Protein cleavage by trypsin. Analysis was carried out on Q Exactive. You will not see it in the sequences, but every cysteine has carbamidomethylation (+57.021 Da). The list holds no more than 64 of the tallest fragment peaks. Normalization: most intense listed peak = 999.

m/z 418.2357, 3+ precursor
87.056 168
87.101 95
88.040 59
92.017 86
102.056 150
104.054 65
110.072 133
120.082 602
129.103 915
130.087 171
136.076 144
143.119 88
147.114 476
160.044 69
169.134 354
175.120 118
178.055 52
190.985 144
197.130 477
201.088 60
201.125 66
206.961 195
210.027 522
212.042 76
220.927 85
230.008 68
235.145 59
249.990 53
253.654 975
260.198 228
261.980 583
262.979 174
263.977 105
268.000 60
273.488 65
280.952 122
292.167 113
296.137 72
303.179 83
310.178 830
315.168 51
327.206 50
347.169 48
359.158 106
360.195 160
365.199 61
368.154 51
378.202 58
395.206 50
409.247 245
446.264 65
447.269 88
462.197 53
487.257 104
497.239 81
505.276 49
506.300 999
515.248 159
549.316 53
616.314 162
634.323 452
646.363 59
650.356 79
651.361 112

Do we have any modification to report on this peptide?
Nope.

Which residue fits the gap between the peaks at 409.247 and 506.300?
With a residue mass of 97.053, proline (P) matches the gap of 97.053.

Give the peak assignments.
147.114: y1 +K | 310.178: y2 +Y | 409.247: y3 +V | 506.300: y4 +P | 253.654: y4++ | 634.323: b6 | 129.103: y1-H2O | 130.087: y1-NH3 | 292.167: y2-H2O | 616.314: b6-H2O | 365.199: b7-H2O++ | 169.134: int(PV-CO) | 197.130: int(PV) | 201.088: int(AE) | 359.158: int(AETG) | 360.195: int(PVY) | 102.056: imm. E | 120.082: imm. F | 136.076: imm. Y

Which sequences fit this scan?
  FKAETGIPVYK (very high)

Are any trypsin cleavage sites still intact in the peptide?
Cleavage did not occur after K2; the total is 1.

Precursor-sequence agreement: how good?
Since the calculated m/z is 418.2361, the error works out to -0.8 ppm.

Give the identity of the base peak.
m/z 506.300: y4, the last 4 residues (PVYK), charge 1+.